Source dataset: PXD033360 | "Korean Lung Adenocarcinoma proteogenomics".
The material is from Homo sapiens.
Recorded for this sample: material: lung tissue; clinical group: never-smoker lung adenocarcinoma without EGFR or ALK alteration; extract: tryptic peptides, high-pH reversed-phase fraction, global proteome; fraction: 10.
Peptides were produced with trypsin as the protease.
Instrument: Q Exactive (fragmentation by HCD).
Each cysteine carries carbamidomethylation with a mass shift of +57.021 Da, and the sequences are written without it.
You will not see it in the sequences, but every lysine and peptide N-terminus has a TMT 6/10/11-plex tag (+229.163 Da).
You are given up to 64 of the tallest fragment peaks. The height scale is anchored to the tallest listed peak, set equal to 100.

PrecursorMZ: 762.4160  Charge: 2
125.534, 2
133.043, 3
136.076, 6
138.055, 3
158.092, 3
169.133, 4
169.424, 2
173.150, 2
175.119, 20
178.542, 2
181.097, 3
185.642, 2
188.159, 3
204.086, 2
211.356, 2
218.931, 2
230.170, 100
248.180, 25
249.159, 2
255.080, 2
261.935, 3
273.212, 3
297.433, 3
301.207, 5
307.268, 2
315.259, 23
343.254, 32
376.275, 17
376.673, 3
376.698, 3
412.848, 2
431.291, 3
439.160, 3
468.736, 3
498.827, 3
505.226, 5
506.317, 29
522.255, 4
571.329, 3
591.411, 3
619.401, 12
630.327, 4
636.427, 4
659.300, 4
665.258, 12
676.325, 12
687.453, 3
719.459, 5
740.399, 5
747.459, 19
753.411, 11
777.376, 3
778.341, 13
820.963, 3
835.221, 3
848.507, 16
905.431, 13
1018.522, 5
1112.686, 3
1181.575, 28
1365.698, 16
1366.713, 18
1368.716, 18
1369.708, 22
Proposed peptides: {"LYLQTPTSSER": 0.99}
Modified residues: only the fixed ones
Monoisotopic mass: 1522.8194 Da
Intensity explained: 58%
Bond coverage: 6 of 10
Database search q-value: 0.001
Protein: Ankyrin-2 (ANK2, Q01484)
Taxon: Homo sapiens
Stretches of unproven order: P6-E10
Assigned peaks: 136.076 is Imm-Y, 158.092 is y1-NH3, 175.119 is y1, 230.170 is cleaved tag, 315.259 is a1, 343.254 is b1, 506.317 is b2, 591.411 is a3, 619.401 is b3, 659.300 is y6-NH3, 676.325 is y6, 719.459 is a4, 747.459 is b4, 753.411 is precursor-H2O++, 777.376 is y7, 848.507 is b5, 905.431 is y8, 1018.522 is y9, 1181.575 is y10